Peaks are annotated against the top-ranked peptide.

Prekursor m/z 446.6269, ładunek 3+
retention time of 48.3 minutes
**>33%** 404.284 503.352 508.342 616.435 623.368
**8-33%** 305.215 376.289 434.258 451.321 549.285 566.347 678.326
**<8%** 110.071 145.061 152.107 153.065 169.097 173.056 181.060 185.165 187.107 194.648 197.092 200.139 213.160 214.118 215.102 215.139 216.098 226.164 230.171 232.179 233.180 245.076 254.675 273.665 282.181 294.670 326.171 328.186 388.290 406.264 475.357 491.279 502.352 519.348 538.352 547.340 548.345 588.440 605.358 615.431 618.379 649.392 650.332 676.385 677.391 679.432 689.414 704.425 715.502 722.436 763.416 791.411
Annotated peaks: 145.06 -> int DG-CO, 173.06 -> int DG, 185.17 -> int VL-CO, 187.11 -> int VD-CO, 213.16 -> int VL, 215.10 -> int VD, 226.16 -> y1(2+), 254.68 -> y2(2+), 305.22 -> intact tag, 328.19 -> int LVD, 376.29 -> a1, 404.28 -> b1, 451.32 -> y1, 475.36 -> a2, 503.35 -> b2, 508.34 -> y2, 588.44 -> a3, 605.36 -> y3-H2O, 616.44 -> b3, 623.37 -> y3, 704.43 -> y4-H2O, 715.50 -> b4, 722.44 -> y4
First choice: [TMTpro]-VVLVDGK[TMTpro] [highly likely, 95%]
Theoretical neutral mass: 1336.8575 Da
Precursor error: +1.0 ppm
Backbone bonds with an ion: 6 of 6
Organism: Homo sapiens

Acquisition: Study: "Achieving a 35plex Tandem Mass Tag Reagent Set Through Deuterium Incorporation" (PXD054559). Source species: Homo sapiens. Experimental condition: material: cells. The enzyme used for digestion was trypsin. The fragmentation method was HCD.